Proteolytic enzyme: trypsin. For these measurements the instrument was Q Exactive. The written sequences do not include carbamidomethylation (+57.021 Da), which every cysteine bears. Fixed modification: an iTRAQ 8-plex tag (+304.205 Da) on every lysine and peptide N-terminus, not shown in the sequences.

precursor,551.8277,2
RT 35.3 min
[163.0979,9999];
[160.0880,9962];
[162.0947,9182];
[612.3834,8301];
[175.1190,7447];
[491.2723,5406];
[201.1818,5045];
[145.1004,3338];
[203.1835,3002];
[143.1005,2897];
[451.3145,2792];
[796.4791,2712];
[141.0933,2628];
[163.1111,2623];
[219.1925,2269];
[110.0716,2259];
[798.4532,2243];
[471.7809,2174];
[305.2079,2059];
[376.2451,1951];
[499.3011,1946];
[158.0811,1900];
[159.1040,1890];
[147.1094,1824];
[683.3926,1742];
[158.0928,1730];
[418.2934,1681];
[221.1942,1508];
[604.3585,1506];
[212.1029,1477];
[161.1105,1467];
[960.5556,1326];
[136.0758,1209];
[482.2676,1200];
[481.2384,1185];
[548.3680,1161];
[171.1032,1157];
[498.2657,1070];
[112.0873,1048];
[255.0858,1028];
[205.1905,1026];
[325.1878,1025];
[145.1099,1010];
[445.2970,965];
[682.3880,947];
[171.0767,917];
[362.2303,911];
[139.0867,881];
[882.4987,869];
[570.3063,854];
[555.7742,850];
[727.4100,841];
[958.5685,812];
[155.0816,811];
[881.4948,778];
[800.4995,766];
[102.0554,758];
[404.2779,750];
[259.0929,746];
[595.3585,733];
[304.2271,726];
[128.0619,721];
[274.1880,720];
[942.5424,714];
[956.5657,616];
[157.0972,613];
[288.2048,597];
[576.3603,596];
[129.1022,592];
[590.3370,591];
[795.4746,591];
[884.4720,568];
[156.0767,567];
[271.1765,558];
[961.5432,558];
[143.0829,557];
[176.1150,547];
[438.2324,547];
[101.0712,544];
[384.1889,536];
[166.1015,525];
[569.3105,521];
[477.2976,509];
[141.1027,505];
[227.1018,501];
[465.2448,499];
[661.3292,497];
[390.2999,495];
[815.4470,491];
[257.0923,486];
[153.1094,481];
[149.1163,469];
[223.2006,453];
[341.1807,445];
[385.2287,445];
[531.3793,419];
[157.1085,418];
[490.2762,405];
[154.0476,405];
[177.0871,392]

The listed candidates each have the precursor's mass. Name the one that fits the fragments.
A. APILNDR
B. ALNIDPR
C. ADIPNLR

Pick C, ADIPNLR. b and y ions that find a matching peak: 3 for A, 3 for B and 9 for C.

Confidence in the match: 90%
Peak assignments: 175.1190 -> y1, 288.2048 -> y2, 499.3011 -> y4, 612.3834 -> y5, 727.4100 -> y6, 376.2451 -> b1, 491.2723 -> b2, 604.3585 -> b3, 815.4470 -> b5, 157.1085 -> y1-18, 158.0928 -> y1-17, 271.1765 -> y2-17, 482.2676 -> y4-17, 595.3585 -> y5-17, 683.3926 -> b4-18, 576.3603 -> a3, 325.1878 -> internal IPN, 112.0873 -> immonium R-17